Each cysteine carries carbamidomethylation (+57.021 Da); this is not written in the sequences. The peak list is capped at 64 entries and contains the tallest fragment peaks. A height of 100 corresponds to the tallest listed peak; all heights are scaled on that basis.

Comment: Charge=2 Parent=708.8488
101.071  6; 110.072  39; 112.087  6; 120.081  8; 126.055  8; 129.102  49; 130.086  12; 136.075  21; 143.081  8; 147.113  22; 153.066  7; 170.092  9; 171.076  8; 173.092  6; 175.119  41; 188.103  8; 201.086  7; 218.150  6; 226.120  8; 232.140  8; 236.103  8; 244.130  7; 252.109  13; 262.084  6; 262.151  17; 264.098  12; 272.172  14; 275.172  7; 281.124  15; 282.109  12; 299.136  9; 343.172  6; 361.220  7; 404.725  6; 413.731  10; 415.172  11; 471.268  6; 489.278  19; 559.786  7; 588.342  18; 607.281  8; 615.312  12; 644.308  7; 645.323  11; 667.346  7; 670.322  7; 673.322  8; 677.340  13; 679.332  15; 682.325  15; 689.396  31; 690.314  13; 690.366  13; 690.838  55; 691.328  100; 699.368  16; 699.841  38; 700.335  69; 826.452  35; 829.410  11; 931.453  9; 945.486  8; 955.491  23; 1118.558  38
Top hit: [Acetyl]-QQYEHTVQVSR (favoured)
Measured neutral mass: 1415.683 Da
Peak annotations: y1 175.12, y2 262.15, y3 361.22, y4 489.28, y5 588.34, y6 689.40, y7 826.45, y7(2+) 413.73, y8 955.49, y9 1118.56, y9(2+) 559.79, b1 171.08, b2 299.14, y4-H2O 471.27, y7-H2O(2+) 404.73, b2-H2O 281.12, b2-NH3 282.11, a1 143.08, parent-H2O(2+) 699.84, parent-NH3(2+) 700.34, immonium Q 101.07, immonium H 110.07, immonium R-NH3 112.09, immonium Y 136.08

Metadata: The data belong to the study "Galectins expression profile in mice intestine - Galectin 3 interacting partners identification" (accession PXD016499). Origin (species): Mus musculus. Protein cleavage by trypsin. For these spectra the fragmentation method was HCD.